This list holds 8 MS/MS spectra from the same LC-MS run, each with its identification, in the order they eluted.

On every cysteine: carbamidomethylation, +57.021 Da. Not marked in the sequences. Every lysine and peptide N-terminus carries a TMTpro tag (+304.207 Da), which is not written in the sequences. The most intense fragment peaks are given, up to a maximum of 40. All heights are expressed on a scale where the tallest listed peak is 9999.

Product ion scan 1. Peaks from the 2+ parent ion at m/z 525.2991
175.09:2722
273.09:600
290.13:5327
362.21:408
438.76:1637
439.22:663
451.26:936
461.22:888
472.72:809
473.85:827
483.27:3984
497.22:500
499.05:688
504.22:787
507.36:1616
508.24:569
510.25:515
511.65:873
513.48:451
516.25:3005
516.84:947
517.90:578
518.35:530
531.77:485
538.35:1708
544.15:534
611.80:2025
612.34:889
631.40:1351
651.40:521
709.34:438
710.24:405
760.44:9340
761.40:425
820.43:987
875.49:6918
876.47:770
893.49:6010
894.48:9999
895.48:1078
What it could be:
1) GVGLEDR | 98%
Modifications: only the fixed ones
Monoisotopic mass: 1048.5838 Da
Species: Streptomyces formicae
Residues whose order the peaks leave open: none
Explained peaks: {"760.44": "b5", "875.49": "b6", "290.13": "y2", "516.25": "parent-18^2", "175.09": "y1", "631.40": "b4", "461.22": "b2", "876.47": "b6 M+1", "273.09": "y2-17", "518.35": "b3", "761.40": "b5 M+1", "362.21": "b1"}

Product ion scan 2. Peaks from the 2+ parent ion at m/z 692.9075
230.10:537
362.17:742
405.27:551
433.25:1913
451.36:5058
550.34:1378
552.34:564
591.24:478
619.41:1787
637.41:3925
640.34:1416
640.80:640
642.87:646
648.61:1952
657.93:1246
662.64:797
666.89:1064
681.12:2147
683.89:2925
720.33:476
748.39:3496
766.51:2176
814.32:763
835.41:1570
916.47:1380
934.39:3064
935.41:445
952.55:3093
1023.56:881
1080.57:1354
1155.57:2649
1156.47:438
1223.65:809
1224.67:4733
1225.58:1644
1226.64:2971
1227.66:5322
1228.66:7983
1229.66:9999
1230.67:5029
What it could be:
1) GAWESVK | 99%
Modifications: only the fixed ones
Monoisotopic mass: 1383.8007 Da
Residues whose order the peaks leave open: none
Explained peaks: {"451.36": "y1", "637.41": "y3", "748.39": "b4", "952.55": "y5", "934.39": "b6", "683.89": "parent-18^2", "766.51": "y4", "433.25": "b2", "619.41": "b3 or y3-18", "835.41": "b5", "916.47": "b6-18", "550.34": "y2", "1023.56": "y6", "362.17": "b1", "405.27": "a2", "591.24": "a3", "720.33": "a4", "935.41": "b6 M+1"}

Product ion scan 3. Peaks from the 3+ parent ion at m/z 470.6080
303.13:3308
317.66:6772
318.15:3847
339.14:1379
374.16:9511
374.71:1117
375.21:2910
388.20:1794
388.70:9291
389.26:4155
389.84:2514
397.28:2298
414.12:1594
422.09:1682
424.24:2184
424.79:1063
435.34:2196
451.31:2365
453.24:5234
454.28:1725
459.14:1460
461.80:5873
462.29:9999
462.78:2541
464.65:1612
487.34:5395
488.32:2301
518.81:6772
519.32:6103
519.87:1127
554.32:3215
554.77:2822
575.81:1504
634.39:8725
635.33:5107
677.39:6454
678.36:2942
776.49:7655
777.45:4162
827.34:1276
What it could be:
1) SDLGVFLAQR | 99%
Modifications: only the fixed ones
Monoisotopic mass: 1408.7999 Da
Species: Streptomyces formicae
Residues whose order the peaks leave open: S1-G4, Q9-R10
Explained peaks: {"462.29": "b6^2", "374.16": "y3", "388.70": "b5^2", "634.39": "y5", "776.49": "b5", "317.66": "y5^2", "518.81": "b7^2", "677.39": "b4", "487.34": "y4", "453.24": "b6-18^2", "777.45": "b5 M+1", "303.13": "y2", "554.32": "b8^2", "678.36": "b4 M+1", "488.32": "y4 M+1", "464.65": "parent-18^3"}

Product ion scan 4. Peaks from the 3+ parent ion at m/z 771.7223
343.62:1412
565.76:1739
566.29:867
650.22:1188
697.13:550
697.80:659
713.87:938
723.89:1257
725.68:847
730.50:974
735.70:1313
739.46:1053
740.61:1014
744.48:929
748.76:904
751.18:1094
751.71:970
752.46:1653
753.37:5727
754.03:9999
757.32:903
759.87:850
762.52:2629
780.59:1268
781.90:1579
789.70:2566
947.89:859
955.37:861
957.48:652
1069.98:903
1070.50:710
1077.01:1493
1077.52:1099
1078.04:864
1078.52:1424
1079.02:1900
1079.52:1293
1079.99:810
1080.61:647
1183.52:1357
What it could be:
1) DESDGFIDEVTDREILR | 90%
Modifications: only the fixed ones
Monoisotopic mass: 2312.1457 Da
Species: Streptomyces formicae
Residues whose order the peaks leave open: D1-D4, I7-D8, E9-T11, D12-L16
Explained peaks: {"753.37": "y12^2", "565.76": "y9^2", "781.90": "y13^2", "1183.52": "b8", "751.18": "b4", "744.48": "y12-18^2", "757.32": "b11^2", "1069.98": "b16^2", "955.37": "b6", "947.89": "y16^2 or b14-18^2", "697.13": "b10-18^2"}

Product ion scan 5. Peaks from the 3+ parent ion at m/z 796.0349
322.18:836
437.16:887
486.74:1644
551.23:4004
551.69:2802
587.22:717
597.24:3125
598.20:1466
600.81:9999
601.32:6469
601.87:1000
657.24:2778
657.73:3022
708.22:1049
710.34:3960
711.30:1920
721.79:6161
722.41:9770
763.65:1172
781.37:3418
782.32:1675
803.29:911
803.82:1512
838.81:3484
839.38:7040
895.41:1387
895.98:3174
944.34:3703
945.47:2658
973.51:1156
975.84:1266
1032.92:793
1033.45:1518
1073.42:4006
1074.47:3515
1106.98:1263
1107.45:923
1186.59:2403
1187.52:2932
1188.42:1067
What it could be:
1) HGAGDDDEVIEYAICDFR | 99%
Modifications: only the fixed ones
Monoisotopic mass: 2385.0868 Da
Species: Streptomyces formicae
Residues whose order the peaks leave open: H1-D7
Explained peaks: {"600.81": "b9^2", "721.79": "b11^2", "1073.42": "y8", "551.23": "b8^2", "710.34": "y5", "944.34": "y7 or y16^2", "838.81": "b13^2", "781.37": "y6", "597.24": "y4", "657.73": "b10^2", "1186.59": "y9", "711.30": "y5 M+1", "782.32": "y6 M+1", "486.74": "b7^2", "1033.45": "b16^2", "803.82": "b12^2", "598.20": "y4 M+1", "895.41": "b14^2", "975.84": "b15^2", "1106.98": "b17^2", "708.22": "y11^2", "437.16": "y3", "322.18": "y2"}

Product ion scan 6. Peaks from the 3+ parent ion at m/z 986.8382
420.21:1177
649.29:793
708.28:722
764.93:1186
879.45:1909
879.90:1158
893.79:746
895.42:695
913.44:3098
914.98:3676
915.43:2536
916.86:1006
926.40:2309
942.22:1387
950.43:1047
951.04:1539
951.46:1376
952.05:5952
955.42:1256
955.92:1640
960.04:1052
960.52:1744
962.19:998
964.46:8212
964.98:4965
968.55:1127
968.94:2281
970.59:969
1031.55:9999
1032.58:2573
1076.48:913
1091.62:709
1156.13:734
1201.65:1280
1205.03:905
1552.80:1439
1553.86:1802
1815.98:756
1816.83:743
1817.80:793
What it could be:
1) TVELTVHTDDLNDAVPGLDVPYDR | 90%
Modifications: only the fixed ones
Monoisotopic mass: 2957.4943 Da
Species: Streptomyces formicae
Residues whose order the peaks leave open: T1-D10, N12-D13, P16-D19, P21-R24
Explained peaks: {"1031.55": "y9", "964.46": "b15^2", "914.98": "b14^2", "1032.58": "y9 M+1", "879.45": "b13^2", "1201.65": "y11", "955.42": "b15-18^2", "764.93": "b11^2", "1205.03": "b20^2", "649.29": "y5", "708.28": "b10^2"}

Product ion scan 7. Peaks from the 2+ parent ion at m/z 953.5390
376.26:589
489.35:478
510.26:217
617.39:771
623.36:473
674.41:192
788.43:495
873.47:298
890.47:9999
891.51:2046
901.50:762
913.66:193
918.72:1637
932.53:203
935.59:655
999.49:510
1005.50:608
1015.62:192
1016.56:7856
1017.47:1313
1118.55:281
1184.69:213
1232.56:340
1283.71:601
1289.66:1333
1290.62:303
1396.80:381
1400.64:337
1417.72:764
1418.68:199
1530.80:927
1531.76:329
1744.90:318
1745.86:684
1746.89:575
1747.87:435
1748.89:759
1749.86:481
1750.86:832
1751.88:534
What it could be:
1) ALQGNLDPAVLFSTR | 99%
Modifications: only the fixed ones
Monoisotopic mass: 1905.0645 Da
Species: Streptomyces formicae
Residues whose order the peaks leave open: P8-A9, F12-R15
Explained peaks: {"890.47": "y8", "1016.56": "b7", "891.51": "y8 M+1", "1289.66": "y12", "1017.47": "b7 M+1", "1530.80": "y14", "617.39": "b3", "1417.72": "y13", "901.50": "b6", "1005.50": "y9", "1283.71": "b10", "376.26": "b1", "999.49": "b7-17", "788.43": "b5", "489.35": "b2", "623.36": "y5", "1396.80": "b11", "1232.56": "y11", "1400.64": "y13-17", "1531.76": "y14 M+1", "1290.62": "y12 M+1", "1118.55": "y10", "510.26": "y4", "1184.69": "b9", "1418.68": "y13 M+1", "674.41": "b4"}

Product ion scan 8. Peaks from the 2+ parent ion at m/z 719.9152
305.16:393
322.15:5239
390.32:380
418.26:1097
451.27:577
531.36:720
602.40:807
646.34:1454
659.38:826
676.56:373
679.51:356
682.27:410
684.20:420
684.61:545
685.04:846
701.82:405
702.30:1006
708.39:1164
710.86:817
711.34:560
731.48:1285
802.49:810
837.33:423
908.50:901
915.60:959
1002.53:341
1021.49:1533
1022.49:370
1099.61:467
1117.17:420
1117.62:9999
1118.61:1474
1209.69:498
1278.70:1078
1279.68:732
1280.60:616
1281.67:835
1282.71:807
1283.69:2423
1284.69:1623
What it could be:
1) LLAEALSDFR | 99%
Modifications: only the fixed ones
Monoisotopic mass: 1437.8152 Da
Species: Streptomyces formicae
Residues whose order the peaks leave open: F9-R10
Explained peaks: {"1117.62": "b8", "322.15": "y2", "1021.49": "y9", "1118.61": "b8 M+1", "731.48": "b4", "708.39": "y6", "418.26": "b1", "915.60": "b6", "908.50": "y8", "710.86": "parent-18^2", "802.49": "b5", "602.40": "b3", "531.36": "b2", "1099.61": "b8-18", "837.33": "y7", "305.16": "y2-17", "390.32": "a1", "1022.49": "y9 M+1", "1002.53": "b7"}

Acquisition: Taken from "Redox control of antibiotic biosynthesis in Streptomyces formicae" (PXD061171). The biological source of the sample is Streptomyces formicae. Proteins were proteolysed with trypsin. Fragment spectra were generated by CID and measured on Orbitrap Eclipse. Fragments were measured at unit resolution, so match them within 0.5 m/z.